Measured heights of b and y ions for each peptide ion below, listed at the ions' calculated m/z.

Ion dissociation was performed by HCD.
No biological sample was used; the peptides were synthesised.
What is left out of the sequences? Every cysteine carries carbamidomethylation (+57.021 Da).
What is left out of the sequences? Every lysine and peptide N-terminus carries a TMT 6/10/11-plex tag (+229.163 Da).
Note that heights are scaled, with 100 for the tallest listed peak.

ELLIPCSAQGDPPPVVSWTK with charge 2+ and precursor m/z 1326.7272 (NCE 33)
(359.213,9%) [b1] (376.276,8%) [y1] (472.297,19%) [b2] (477.323,7%) [y2] (585.381,74%) [b3] (663.403,5%) [y3] (698.465,100%) [b4] (750.435,14%) [y4] (849.503,5%) [y5] (955.548,1%) [b6]
(977.998,2%) [y16(2+)] (1042.580,1%) [b7] (1045.624,4%) [y7] (1113.618,2%) [b8] (1142.677,7%) [y8] (1239.730,65%) [y9] (1354.757,1%) [y10] (1411.778,2%) [y11] (1413.724,16%) [b11] (1954.989,1%) [y16]

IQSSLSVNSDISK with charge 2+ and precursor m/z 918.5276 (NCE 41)
(343.254,100%) [b1] (376.276,64%) [y1] (463.308,63%) [y2] (471.313,70%) [b2] (558.345,41%) [b3] (576.392,53%) [y3] (645.377,61%) [b4] (691.419,10%) [y4] (758.461,32%) [b5] (778.451,15%) [y5]
(845.493,38%) [b6] (892.494,16%) [y6] (944.561,6%) [b7] (991.562,6%) [y7] (1058.604,7%) [b8] (1078.594,9%) [y8] (1145.636,1%) [b9] (1191.678,3%) [y9] (1260.663,12%) [b10] (1278.710,2%) [y10]
(1365.742,2%) [y11] (1373.747,1%) [b11] (1493.801,1%) [y12]

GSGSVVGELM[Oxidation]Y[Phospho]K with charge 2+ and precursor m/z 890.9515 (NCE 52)
(287.192,23%) [b1] (374.224,21%) [b2] (376.276,22%) [y1] (431.245,30%) [b3] (518.277,100%) [b4] (617.346,40%) [b5] (619.305,6%) [y2] (716.414,16%) [b6] (773.435,17%) [b7] (902.478,13%) [b8]

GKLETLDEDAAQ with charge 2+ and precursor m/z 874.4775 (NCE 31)
(147.076,13%) [y1] (218.114,8%) [y2] (550.858,6%) [b6(2+)] (608.371,41%) [b7(2+)] (644.450,2%) [b2] (672.892,11%) [b8(2+)] (730.406,100%) [b9(2+)] (765.924,71%) [b10(2+)] (801.443,50%) [b11(2+)] (886.576,3%) [b4]
(987.624,2%) [b5] (1100.708,2%) [b6] (1215.735,3%) [b7] (1344.777,2%) [b8] (1459.804,4%) [b9] (1530.842,2%) [b10] (1601.879,2%) [b11]